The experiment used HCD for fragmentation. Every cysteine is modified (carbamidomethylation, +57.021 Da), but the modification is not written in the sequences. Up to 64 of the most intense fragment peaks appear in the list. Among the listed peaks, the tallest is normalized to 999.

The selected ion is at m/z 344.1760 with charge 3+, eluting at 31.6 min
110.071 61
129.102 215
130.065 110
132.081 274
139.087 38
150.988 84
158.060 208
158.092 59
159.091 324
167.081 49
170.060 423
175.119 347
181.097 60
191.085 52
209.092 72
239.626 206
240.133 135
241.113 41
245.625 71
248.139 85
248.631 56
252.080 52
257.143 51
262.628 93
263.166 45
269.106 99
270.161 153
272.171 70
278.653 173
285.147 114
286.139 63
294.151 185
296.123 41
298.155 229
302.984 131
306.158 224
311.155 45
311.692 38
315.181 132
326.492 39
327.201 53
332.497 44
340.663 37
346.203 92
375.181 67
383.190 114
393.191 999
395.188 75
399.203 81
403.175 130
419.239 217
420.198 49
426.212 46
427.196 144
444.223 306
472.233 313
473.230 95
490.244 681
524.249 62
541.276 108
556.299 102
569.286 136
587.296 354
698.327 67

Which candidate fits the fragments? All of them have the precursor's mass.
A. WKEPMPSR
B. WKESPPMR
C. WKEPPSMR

C fits best. Ion matches (b and y): 9 for A, 7 for B and 11 for C.

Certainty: almost certain, 99%
Labelled peaks: 158.092 [b2++], 159.091 [Imm-W], 175.119 [y1], 245.625 [y4++], 262.628 [b4-NH3++], 285.147 [y5-H2O++], 294.151 [y5++], 298.155 [b2-NH3], 306.158 [y2], 311.155 [b5-NH3++], 315.181 [b2], 375.181 [y3-H2O], 393.191 [y3], 426.212 [b3-H2O], 427.196 [b3-NH3], 444.223 [b3], 472.233 [y4-H2O], 490.244 [y4], 524.249 [b4-NH3], 541.276 [b4], 569.286 [y5-H2O], 587.296 [y5], 698.327 [y6-H2O]